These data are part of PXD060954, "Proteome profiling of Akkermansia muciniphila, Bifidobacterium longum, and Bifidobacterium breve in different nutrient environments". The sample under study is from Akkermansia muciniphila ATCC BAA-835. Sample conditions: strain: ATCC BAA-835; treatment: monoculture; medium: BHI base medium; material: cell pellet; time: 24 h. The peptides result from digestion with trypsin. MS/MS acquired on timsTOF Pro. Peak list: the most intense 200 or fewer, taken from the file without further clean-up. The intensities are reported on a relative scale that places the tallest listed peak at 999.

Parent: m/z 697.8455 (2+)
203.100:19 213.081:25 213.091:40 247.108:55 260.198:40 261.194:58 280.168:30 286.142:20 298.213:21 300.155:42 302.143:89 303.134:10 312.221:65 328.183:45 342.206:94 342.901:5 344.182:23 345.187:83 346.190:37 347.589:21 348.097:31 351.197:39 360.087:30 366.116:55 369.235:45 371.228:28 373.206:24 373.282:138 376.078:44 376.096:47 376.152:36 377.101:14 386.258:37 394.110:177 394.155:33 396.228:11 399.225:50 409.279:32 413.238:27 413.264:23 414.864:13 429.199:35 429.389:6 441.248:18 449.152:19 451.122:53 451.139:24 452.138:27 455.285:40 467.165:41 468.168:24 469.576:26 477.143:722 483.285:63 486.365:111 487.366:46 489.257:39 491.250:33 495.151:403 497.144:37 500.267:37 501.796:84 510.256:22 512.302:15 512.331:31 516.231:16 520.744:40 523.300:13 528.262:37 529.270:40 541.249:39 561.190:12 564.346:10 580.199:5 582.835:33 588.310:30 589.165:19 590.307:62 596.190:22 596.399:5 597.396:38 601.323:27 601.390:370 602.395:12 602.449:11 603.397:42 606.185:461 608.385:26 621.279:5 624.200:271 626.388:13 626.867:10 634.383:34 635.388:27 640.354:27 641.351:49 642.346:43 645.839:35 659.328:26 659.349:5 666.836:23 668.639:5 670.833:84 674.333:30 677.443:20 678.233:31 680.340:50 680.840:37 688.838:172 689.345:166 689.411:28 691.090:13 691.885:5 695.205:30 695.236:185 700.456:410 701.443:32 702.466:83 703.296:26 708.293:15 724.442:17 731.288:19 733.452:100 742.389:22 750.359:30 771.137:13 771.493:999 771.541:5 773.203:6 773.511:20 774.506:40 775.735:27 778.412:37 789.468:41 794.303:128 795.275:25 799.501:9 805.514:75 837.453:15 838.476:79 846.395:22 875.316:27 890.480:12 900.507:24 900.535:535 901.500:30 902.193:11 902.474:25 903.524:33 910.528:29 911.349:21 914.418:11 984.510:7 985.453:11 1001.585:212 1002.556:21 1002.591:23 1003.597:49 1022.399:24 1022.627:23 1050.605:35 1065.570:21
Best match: C[Pyro-carbamidomethyl]SYTEAVDILLK
Posterior probability: 70%
Peak labels: y2 at 260.198 | y3 at 373.282 | y4 at 486.365 | y5 at 601.390 | y6 at 700.456 | y7 at 771.493 | y7^2 at 386.258 | y8 at 900.535 | y9 at 1001.585 | y10^2 at 582.835 | b3 at 394.110 | b4 at 495.151 | b5 at 624.200 | b6 at 695.236 | b7 at 794.303 | b9 at 1022.399 | b3-H2O at 376.096 | b4-H2O at 477.143 | b5-H2O at 606.185 | a3 at 366.116 | precursor-H2O^2 at 688.838 | int(AVD) at 286.142 | int(EAV) at 300.155 | int(AVDI) at 399.225 | int(DILL) at 455.285 | b3-H2O iso1 at 377.101 | y4 iso1 at 487.366 | y5 iso1 at 602.395 | precursor-H2O^2 iso1 at 689.345 | y9 iso1 at 1002.591